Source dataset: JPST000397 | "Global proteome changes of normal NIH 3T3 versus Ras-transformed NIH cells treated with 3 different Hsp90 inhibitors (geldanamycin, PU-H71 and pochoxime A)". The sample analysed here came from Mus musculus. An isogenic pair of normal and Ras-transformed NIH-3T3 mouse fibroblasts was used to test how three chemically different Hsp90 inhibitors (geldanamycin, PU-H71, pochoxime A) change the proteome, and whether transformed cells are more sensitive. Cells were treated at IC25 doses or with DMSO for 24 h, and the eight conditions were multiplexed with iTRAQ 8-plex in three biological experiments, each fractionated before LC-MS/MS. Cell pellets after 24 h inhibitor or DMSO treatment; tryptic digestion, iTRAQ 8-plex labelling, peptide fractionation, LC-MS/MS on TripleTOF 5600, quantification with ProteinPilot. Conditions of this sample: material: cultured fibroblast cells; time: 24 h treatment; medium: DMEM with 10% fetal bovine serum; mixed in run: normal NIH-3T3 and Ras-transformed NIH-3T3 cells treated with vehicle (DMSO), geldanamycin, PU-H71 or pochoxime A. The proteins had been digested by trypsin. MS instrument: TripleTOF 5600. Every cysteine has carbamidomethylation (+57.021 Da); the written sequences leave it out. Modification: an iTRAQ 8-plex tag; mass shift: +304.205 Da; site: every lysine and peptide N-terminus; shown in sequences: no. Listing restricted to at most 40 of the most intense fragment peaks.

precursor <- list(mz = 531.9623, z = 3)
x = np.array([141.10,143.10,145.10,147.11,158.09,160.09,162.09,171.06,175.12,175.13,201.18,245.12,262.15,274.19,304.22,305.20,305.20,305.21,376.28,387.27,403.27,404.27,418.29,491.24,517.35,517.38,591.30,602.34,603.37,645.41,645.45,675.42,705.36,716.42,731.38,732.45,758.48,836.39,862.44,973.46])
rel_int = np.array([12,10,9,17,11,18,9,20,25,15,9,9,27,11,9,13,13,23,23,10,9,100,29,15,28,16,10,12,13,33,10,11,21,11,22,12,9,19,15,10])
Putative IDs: {"VLQLMNLTDSR": "90%"}
PTMs: only the fixed ones
Calculated mass: 1592.8863 Da
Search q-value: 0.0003
From protein: Exportin-7 (Xpo7, Q9EPK7)
Observed mass: 1592.865 Da
Fragment matches:
158.09  y1-NH3
175.12  y1
245.12  y2-NH3
262.15  y2
376.28  a1
404.27  b1
517.35  b2
591.30  y5
645.41  b3
705.36  y6
758.48  b4
836.39  y7